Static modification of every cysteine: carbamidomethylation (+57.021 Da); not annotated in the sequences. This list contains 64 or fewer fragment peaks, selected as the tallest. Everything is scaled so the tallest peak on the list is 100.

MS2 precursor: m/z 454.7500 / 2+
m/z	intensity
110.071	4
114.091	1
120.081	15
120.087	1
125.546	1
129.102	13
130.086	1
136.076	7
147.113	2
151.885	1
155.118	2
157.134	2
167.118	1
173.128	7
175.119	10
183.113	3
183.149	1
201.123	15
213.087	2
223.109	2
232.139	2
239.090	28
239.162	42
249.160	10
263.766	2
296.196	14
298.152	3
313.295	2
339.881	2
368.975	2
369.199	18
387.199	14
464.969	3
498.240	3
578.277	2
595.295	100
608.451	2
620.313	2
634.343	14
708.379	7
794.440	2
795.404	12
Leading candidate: ISIPEHGR (confidence 99%)
Monoisotopic mass: 907.4876 Da
Precursor mass error: -2.3 ppm
Explained intensity: 53%
Source protein: Cyclic nucleotide-gated channel alpha-3 (CNGA3, Q16281)
Protein positions: 340-347
Species: Homo sapiens
Measured neutral mass: 907.485 Da
Order not shown by the fragments: none
Peaks accounted for:
mz,ion
595.30,y5
369.20,y3
201.12,b2
296.20,b3-18
795.40,y7
175.12,y1
708.38,y6
173.13,a2
110.07,imm(H)
498.24,y4
183.11,b2-18
298.15,y5^2
232.14,y2

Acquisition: Sample: Homo sapiens. Dissociation method: HCD.